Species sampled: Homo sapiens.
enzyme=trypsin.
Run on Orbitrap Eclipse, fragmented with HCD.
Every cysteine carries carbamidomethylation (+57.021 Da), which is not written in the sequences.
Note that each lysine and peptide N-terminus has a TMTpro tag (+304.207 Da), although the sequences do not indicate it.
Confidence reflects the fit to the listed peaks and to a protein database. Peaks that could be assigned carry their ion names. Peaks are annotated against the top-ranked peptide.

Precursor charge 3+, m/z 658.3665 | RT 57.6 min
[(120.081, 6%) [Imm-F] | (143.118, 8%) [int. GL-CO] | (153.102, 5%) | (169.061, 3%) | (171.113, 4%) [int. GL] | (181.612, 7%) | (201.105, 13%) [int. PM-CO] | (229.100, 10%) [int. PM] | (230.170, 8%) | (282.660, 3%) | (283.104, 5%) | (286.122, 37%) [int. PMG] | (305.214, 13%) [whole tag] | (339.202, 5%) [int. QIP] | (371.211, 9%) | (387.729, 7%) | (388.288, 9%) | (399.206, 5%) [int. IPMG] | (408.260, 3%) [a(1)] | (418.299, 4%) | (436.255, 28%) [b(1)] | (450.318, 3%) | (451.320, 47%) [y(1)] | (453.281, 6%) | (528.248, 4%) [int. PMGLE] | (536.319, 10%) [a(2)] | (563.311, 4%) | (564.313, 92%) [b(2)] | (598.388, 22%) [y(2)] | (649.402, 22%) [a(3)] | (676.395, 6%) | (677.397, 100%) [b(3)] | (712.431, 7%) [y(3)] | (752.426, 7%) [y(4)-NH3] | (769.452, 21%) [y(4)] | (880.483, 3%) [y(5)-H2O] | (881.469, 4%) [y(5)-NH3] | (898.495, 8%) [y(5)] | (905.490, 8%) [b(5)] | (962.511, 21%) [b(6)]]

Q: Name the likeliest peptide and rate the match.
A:
  MQIPMGLEGNFK: 99%